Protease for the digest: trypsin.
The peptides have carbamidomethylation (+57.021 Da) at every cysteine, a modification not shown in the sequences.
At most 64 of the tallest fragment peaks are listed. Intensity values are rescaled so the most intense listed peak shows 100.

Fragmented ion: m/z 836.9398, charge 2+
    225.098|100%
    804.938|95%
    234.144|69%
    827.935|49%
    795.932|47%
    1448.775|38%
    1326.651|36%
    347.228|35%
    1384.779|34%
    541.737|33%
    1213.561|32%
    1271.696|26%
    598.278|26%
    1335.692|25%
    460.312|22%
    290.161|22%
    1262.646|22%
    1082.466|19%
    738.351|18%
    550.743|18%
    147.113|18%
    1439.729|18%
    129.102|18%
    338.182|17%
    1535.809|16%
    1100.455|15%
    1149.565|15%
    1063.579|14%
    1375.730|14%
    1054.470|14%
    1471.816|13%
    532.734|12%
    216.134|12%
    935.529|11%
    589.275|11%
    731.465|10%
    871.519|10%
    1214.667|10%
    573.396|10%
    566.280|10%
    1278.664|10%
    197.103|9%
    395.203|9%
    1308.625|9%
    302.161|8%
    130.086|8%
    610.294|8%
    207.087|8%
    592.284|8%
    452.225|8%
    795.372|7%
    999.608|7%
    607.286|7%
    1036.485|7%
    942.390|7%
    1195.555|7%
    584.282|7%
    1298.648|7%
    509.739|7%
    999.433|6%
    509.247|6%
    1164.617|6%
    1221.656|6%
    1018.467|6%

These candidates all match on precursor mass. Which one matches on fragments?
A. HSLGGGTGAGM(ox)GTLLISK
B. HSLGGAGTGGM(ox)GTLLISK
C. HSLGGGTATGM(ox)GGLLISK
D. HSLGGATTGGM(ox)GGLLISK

A
Match counts for b and y ions: 28 for A, 24 for B, 23 for C and 19 for D.

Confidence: 99%
Interpreted peaks:
129.102	y1-H2O
130.086	y1-NH3
147.113	y1
197.103	a2
207.087	b2-H2O
216.134	y2-H2O
225.098	b2
234.144	y2
338.182	b3
347.228	y3
395.203	b4
452.225	b5
460.312	y4
509.247	b6
541.737	b13-H2O 2+
550.743	b13 2+
573.396	y5
592.284	b7-H2O
598.278	b14-H2O 2+
607.286	b14 2+
610.294	b7
731.465	y7
738.351	b9
795.372	b10
804.938	precursor-CH4SO 2+
827.935	precursor-H2O 2+
871.519	y9-CH4SO
935.529	y9
999.433	b12
1036.485	b13-CH4SO
1063.579	y11
1082.466	b13-H2O
1149.565	b14-CH4SO
1164.617	y12
1195.555	b14-H2O
1213.561	b14
1214.667	y14-CH4SO
1221.656	y13
1262.646	b15-CH4SO
1271.696	y15-CH4SO
1278.664	y14
1298.648	a15
1308.625	b15-H2O
1326.651	b15
1335.692	y15
1375.730	b16-CH4SO
1384.779	y16-CH4SO
1439.729	b16
1448.775	y16
1471.816	y17-CH4SO
1535.809	y17